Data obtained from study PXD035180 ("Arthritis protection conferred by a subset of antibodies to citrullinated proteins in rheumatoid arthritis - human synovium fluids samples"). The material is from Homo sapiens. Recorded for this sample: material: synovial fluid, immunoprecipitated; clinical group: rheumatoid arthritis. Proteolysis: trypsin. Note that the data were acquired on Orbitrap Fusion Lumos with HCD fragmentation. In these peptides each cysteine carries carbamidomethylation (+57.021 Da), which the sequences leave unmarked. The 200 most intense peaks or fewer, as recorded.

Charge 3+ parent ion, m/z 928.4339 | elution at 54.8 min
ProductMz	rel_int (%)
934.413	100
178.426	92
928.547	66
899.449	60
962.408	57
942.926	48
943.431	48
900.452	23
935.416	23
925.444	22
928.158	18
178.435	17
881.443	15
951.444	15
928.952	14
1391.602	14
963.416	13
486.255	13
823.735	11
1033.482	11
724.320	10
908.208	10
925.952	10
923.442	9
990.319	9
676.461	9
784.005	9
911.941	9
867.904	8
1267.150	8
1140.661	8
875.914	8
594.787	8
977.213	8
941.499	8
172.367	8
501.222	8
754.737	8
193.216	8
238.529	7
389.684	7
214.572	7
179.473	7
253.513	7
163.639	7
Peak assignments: y8 934.413, b8 899.449, y17^2 942.926, y17^2+i 943.431, b8+i 900.452, y8+i 935.416, b17^2 925.444, b8-H2O 881.443, y12 1391.602, internal KEDI 486.255, y9 1033.482, b17^2+i 925.952, b16^2 875.914
Suggested sequence: EGVQKEDIPPADLS(fo)DQVPDTESETR (confidence 35%)
Measured neutral mass: 2782.280 Da